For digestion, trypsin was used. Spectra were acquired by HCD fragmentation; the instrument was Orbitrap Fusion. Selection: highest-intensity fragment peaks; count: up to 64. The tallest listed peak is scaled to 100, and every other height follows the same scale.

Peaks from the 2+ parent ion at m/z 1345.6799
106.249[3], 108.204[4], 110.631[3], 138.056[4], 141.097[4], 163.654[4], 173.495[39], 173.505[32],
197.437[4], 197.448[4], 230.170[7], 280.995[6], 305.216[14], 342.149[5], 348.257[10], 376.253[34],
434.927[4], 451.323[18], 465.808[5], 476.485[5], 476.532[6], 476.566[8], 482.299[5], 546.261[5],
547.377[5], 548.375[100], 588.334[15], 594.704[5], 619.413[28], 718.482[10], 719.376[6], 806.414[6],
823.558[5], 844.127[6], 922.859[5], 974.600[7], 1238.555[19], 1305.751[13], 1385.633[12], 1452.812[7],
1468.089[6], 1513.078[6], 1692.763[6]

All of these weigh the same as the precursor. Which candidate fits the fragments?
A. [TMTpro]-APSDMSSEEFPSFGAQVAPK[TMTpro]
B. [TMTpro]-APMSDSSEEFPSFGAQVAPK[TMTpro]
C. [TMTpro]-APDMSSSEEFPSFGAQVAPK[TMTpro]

(C)
b and y ions matched to peaks: 11 for A, 11 for B and 13 for C.

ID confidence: very strong
Fragment ions: 548.38 y2; 376.25 b1; 619.41 y3; 1238.56 b9; 451.32 y1; 588.33 b3; 305.22 whole tag; 1305.75 y10; 1385.63 b10; 718.48 y4; 348.26 a1; 1452.81 y11; 974.60 y7; 806.41 b5; 719.38 b4